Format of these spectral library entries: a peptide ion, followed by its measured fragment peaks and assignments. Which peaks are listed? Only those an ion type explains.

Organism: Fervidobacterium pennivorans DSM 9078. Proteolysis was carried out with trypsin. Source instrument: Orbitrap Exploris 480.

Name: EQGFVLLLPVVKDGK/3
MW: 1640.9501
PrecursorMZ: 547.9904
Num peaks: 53
120.081 52 imm. F
129.102 27 y1-H2O
130.086 3 y1-NH3
147.113 6 y1
169.133 15 internal-PV-CO
177.102 12 internal-GF-CO
185.164 7 internal-VL-CO
186.123 3 y2-H2O
197.128 18 internal-PV
199.180 17 internal-LL-CO
204.134 15 y2
205.097 10 internal-GF
213.159 16 internal-VL
219.149 11 internal-FV-CO
227.175 22 internal-LL
228.171 9 internal-VK
240.097 22 b2-H2O
241.081 3 b2-NH3
247.143 5 internal-FV
258.108 5 b2
296.196 9 internal-PVV
297.119 19 b3-H2O
304.165 16 internal-GFV
310.212 3 internal-LPV
319.160 8 y3
326.243 10 internal-VLL
333.154 3 internal-QGF
340.258 3 internal-LLL
343.198 3 internal-VKD
360.226 3 internal-FVL
362.721 3 y7-H2O++
371.726 35 y7++
417.249 9 internal-GFVL
424.291 5 internal-PVVK
428.268 7 y8++
429.248 3 y4-H2O
444.187 12 b4-H2O
447.255 16 y4
539.315 11 internal-PVVKD
541.350 3 y10++
543.254 11 b5-H2O
546.323 22 y5
561.265 4 b5
596.338 3 internal-PVVKDG
645.389 13 y6
656.336 4 b6-H2O
674.350 10 b6
724.435 6 y7-H2O
742.443 100 y7
787.431 5 b7
855.532 21 y8
968.613 13 y9
1081.696 5 y10
Confidence: 99%

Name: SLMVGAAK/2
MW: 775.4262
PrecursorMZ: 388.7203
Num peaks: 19
129.102 35 y1-H2O
130.086 7 y1-NH3
147.113 16 y1
173.128 100 a2
183.113 9 b2-H2O
200.103 1 internal-GAA
200.139 2 y2-H2O
201.123 20 b2
218.150 13 y2
271.177 2 y3-H2O
288.138 6 internal-MVG
289.187 3 y3
299.171 3 internal-VGAA
332.164 1 b3
346.208 21 y4
359.175 4 internal-MVGA
445.277 17 y5
576.317 37 y6
689.408 1 y7
Confidence: 99%

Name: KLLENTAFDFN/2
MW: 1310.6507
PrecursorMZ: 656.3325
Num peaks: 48
120.081 100 imm. F
133.061 72 y1
173.092 1 internal-TA
199.180 1 internal-LL-CO
214.191 1 a2
215.140 1 internal-LE-CO
216.098 3 internal-NT
224.177 1 b2-H2O
227.175 1 internal-LL
242.186 3 b2
243.134 2 internal-LE
262.120 1 y2-H2O
263.102 29 y2-NH3
269.126 1 internal-NTA-H2O
280.129 19 y2
287.135 2 internal-NTA
334.139 3 internal-AFD
337.261 2 b3-H2O
338.248 1 b3-NH3
341.202 2 b6-H2O++
350.207 1 b6++
355.271 4 b3
356.220 1 internal-LLE
357.175 2 internal-LEN
376.718 2 b7-H2O++
378.131 1 y3-NH3
410.171 2 internal-FDF
416.179 2 internal-ENTA
458.224 2 internal-LENT
466.303 2 b4-H2O
484.313 4 b4
508.265 1 b9-NH3++
581.326 4 b5-NH3
598.353 2 b5
681.389 3 b6-H2O
682.379 3 b6-NH3
699.404 7 b6
742.444 1 a7
752.431 4 b7-H2O
753.421 5 b7-NH3
770.441 14 b7
899.493 2 b8-H2O
900.487 2 b8-NH3
917.512 8 b8
1014.524 3 b9-H2O
1032.533 36 b9
1162.586 1 b10-NH3
1179.608 3 b10
Confidence: 99%